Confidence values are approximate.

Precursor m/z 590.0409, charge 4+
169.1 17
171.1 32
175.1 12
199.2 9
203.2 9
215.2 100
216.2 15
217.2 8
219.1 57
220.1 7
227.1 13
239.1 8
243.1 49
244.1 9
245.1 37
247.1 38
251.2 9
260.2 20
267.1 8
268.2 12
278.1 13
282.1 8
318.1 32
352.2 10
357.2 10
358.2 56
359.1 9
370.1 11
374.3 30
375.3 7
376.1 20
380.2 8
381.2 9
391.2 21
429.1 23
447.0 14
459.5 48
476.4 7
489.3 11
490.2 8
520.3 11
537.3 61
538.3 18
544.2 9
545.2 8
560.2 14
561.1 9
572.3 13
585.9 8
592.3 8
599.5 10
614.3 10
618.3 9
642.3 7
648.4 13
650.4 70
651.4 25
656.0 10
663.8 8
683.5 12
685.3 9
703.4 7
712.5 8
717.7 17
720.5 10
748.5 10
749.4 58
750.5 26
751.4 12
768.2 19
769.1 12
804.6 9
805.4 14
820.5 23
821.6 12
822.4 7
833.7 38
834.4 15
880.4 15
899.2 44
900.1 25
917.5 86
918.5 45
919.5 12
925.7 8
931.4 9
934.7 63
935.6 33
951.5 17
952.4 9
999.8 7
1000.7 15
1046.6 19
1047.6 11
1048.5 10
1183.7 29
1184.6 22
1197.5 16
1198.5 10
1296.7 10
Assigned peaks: 260.2 (y2 +LK); 374.3 (y3 +N); 537.3 (y4 +Y); 650.4 (y5 +L); 749.4 (y6 +V); 820.5 (y7 +A); 917.5 (y8 +P); 459.5 (y8 2+); 1046.6 (y9 +E); 1183.7 (y10 +H); 592.3 (y10 2+); 1296.7 (y11 +L); 717.7 (y12 2+ +H); 768.2 (y13 2+ +T); 833.7 (y14 2+ +M); 899.2 (y15 2+ +M); 934.7 (y16 2+ +A); 999.8 (y17 2+ +M); 243.1 (b2 +IE); 358.2 (b3 +D); 489.3 (b4 +M); 560.2 (b5 +A); 656.0 (b11 2+); 720.5 (b12 2+ +E); 804.6 (b14 2+ +PA); 357.2 (y3-NH3); 925.7 (y16-H2O 2+); 215.2 (a2); 359.1 (b3 isotope); 538.3 (y4 isotope); 651.4 (y5 isotope); 750.5 (y6 isotope); 821.6 (y7 isotope); 918.5 (y8 isotope); 1047.6 (y9 isotope); 1184.6 (y10 isotope)
Putative IDs:
  IEDMAMMTHLHEPAVLYNLK selected as M+1 (75%)
  something else (25%)
Observed mass: 2356.134 Da (M+1 peak)

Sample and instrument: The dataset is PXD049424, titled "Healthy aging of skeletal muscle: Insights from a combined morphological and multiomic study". The sample derives from Homo sapiens. The sample: material: skeletal muscle biopsy; clinical group: healthy (no neuromuscular disorder); extract: whole tissue protein lysate, tryptic digest. Proteolytic enzyme: trypsin. MS2 spectra: HCD, acquired on Orbitrap Fusion Lumos. Fragment tolerance: 0.5 m/z.